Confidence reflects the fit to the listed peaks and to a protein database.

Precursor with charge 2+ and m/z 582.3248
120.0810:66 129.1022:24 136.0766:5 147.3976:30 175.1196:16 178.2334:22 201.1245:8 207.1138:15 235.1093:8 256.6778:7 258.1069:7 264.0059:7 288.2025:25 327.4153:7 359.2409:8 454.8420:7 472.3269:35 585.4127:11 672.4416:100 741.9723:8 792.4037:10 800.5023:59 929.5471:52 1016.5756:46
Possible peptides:
#1 FSEQSILALR - 99%
Molecular formula: C52H86N14O16
Calculated monoisotopic mass: 1162.6346 Da
Precursor mass error: +0.4 ppm
Matched intensity: 78%
Backbone bonds with an ion: 9 of 9
Measured neutral mass: 1162.635 Da
Labelled peaks: 120.08 = immonium F, 175.12 = y1, 201.12 = int SI, 207.11 = a2, 235.11 = b2, 258.11 = int EQ, 288.20 = y2, 359.24 = y3, 472.33 = y4, 585.41 = y5, 672.44 = y6, 800.50 = y7, 929.55 = y8, 1016.58 = y9

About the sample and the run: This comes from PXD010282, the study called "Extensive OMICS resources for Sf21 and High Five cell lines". Organisms in this study: Spodoptera frugiperda and Trichoplusia ni. Sample conditions: strain: High Five; material: cells; extract: tryptic peptides, high pH reversed-phase prefractionated; method: MaxQuant Andromeda peak list, HCD FTMS. Enzymatic digestion was performed using trypsin. Fragments with a clear isotope pattern were recalculated as singly charged ions.